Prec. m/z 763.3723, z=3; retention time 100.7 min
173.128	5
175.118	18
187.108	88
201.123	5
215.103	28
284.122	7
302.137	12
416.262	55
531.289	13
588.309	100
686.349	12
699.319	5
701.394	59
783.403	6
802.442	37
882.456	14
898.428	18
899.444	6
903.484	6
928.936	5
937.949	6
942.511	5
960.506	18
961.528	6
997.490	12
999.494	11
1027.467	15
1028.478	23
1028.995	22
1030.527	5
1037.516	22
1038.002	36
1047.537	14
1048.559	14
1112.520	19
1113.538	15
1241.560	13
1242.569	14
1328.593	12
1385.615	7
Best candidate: DVSLDRPVDDESGTTLGDLQR 0.95
Molecular formula: C93H154N28O39 | Monoisotopic mass: 2287.0928 Da | Share of listed intensity explained: 80% | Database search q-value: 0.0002 | Source protein: RNA polymerase sigma factor (rp32, Q6MI57) | Protein positions: 267-287 | Species: Bdellovibrio bacteriovorus | Measured neutral mass: 2287.095 Da | Order taken from the database: D1-V2, L4-R6, L19-Q20
Matched peaks:
173.128 → internal SL-28
175.118 → y1
187.108 → a2
201.123 → internal SL
215.103 → b2
284.122 → b3-18
302.137 → b3
416.262 → y3
531.289 → y4
588.309 → y5
686.349 → b6
701.394 → y6
783.403 → b7
802.442 → y7
882.456 → b8
903.484 → y8
928.936 → y17-17^2+
942.511 → y9-18
960.506 → y9
997.490 → b9
1028.995 → y19-17^2+
1030.527 → y10-17
1037.516 → y19^2+
1047.537 → y10
1112.520 → b10
1241.560 → b11
1242.569 → b11 M+1
1328.593 → b12
1385.615 → b13

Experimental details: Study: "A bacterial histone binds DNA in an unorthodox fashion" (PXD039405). Proteolysis: trypsin. Acquired with HCD fragmentation.